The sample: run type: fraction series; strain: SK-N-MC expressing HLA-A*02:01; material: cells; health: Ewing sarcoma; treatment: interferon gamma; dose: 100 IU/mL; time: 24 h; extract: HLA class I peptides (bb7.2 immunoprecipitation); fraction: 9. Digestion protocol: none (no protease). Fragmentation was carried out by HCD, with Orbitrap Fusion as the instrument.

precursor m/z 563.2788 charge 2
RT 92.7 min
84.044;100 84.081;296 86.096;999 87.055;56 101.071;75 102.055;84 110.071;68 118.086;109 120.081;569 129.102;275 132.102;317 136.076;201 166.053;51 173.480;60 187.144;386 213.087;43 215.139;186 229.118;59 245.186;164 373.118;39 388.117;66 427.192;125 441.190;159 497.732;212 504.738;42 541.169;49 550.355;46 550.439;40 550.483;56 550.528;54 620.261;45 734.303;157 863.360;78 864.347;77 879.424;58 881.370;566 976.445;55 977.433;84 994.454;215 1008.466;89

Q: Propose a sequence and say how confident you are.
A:
#1 TLEEM[+15.9949]NFLL (confidence 99%)

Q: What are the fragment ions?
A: 84.044 -> Imm-E-H2O; 86.096 -> Imm-L/I; 87.055 -> Imm-N; 102.055 -> Imm-E; 120.081 -> Imm-F; 132.102 -> y(1)+; 187.144 -> a(2)+; 215.139 -> b(2)+; 245.186 -> y(2)+; 620.261 -> b(5)+; 734.303 -> b(6)+; 863.360 -> b(7)-H2O+; 864.347 -> b(7)-NH3+; 881.370 -> b(7)+; 976.445 -> b(8)-H2O+; 977.433 -> b(8)-NH3+; 994.454 -> b(8)+

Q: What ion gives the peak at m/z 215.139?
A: Peak at m/z 215.139, assigned b(2)+: the first 2 residues (TL), charge 1+.